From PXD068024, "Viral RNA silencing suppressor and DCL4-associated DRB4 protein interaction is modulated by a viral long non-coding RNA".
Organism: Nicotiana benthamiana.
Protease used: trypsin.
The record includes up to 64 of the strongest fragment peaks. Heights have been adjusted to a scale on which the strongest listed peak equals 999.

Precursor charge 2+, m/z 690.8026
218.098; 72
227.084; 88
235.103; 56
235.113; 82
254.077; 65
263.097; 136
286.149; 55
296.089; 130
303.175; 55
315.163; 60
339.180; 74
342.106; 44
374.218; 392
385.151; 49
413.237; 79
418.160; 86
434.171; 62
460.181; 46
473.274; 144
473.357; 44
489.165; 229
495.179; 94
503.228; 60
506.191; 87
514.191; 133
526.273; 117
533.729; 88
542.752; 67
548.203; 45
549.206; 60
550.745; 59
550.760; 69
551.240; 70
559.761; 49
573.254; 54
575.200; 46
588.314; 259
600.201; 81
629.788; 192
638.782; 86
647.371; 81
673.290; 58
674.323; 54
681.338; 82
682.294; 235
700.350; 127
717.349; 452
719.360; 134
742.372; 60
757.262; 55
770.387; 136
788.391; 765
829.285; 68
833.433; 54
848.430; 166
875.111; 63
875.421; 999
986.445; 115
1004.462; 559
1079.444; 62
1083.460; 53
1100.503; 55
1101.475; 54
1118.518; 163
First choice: DFNESAEDVAQR
Confidence: 0.99
Other possibilities: n/a
Formula: C56H85N17O24; Precursor mass error: -3.4 ppm; Share of listed intensity explained: 59%; Bonds covered: 9 of 11; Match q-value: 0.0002; Precursor neutral mass: 1379.591 Da; Order taken from the database: D1-F2, Q11-R12
Labelled peaks:
m/z 286.149: y2-NH3+
m/z 303.175: y2+
m/z 374.218: y3+
m/z 473.274: y4+
m/z 489.165: b4-NH3+
m/z 506.191: b4+
m/z 550.745: y10-H2O++
m/z 551.240: y10-NH3++
m/z 559.761: y10++
m/z 575.200: b5-H2O+
m/z 588.314: y5+
m/z 682.294: p-NH3++
m/z 717.349: y6+
m/z 770.387: y7-H2O+
m/z 788.391: y7+
m/z 875.421: y8+
m/z 986.445: y9-H2O+
m/z 1004.462: y9+
m/z 1100.503: y10-H2O+
m/z 1101.475: y10-NH3+
m/z 1118.518: y10+